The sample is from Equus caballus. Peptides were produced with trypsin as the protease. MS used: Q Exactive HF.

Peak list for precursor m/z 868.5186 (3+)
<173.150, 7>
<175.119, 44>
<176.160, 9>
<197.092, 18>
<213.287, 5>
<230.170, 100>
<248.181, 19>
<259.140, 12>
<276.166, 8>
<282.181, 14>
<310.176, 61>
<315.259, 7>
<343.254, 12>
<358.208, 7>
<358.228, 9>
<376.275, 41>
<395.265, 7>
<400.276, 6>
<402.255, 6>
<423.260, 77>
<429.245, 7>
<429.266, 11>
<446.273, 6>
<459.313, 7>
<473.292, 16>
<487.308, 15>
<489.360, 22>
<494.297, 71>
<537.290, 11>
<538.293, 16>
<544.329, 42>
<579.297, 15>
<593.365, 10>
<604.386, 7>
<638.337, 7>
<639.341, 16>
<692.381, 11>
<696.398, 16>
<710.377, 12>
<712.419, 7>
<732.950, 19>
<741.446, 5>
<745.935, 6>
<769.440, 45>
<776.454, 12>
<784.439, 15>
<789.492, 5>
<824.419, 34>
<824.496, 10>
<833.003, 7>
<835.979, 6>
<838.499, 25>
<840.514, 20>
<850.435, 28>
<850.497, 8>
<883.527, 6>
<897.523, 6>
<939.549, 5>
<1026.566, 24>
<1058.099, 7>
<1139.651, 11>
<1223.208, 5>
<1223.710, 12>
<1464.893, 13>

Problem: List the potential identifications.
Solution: [TMT6plex]-LGSPAEIEIPAK[TMT6plex]TPHDLK[TMT6plex]
How sure: 0.99

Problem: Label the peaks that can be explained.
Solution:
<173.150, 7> ?
<175.119, 44> ?
<176.160, 9> ?
<197.092, 18> ?
<213.287, 5> ?
<230.170, 100> tag ion
<248.181, 19> ?
<259.140, 12> ?
<276.166, 8> ?
<282.181, 14> int IPA
<310.176, 61> ?
<315.259, 7> a1
<343.254, 12> b1
<358.208, 7> ?
<358.228, 9> ?
<376.275, 41> y1
<395.265, 7> ?
<400.276, 6> b2
<402.255, 6> ?
<423.260, 77> ?
<429.245, 7> ?
<429.266, 11> ?
<446.273, 6> ?
<459.313, 7> a3
<473.292, 16> ?
<487.308, 15> b3
<489.360, 22> y2
<494.297, 71> ?
<537.290, 11> ?
<538.293, 16> ?
<544.329, 42> ?
<579.297, 15> ?
<593.365, 10> ?
<604.386, 7> y3
<638.337, 7> ?
<639.341, 16> ?
<692.381, 11> ?
<696.398, 16> ?
<710.377, 12> ?
<712.419, 7> ?
<732.950, 19> y9++
<741.446, 5> y4
<745.935, 6> ?
<769.440, 45> ?
<776.454, 12> ?
<784.439, 15> b6
<789.492, 5> y10++
<824.419, 34> ?
<824.496, 10> b12-NH3++
<833.003, 7> b12++
<835.979, 6> ?
<838.499, 25> y5
<840.514, 20> ?
<850.435, 28> ?
<850.497, 8> ?
<883.527, 6> b13++
<897.523, 6> b7
<939.549, 5> y6
<1026.566, 24> b8
<1058.099, 7> b16++
<1139.651, 11> b9
<1223.208, 5> ?
<1223.710, 12> ?
<1464.893, 13> y9

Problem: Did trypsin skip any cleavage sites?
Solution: Uncut after K12; total 1.

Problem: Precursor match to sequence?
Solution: That is an error of +1.4 ppm, since the calculated m/z is 868.5174.

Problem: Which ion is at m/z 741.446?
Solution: The ion y4 gives the peak at m/z 741.446; it corresponds to the last 4 residues (HDLK), charge 1+.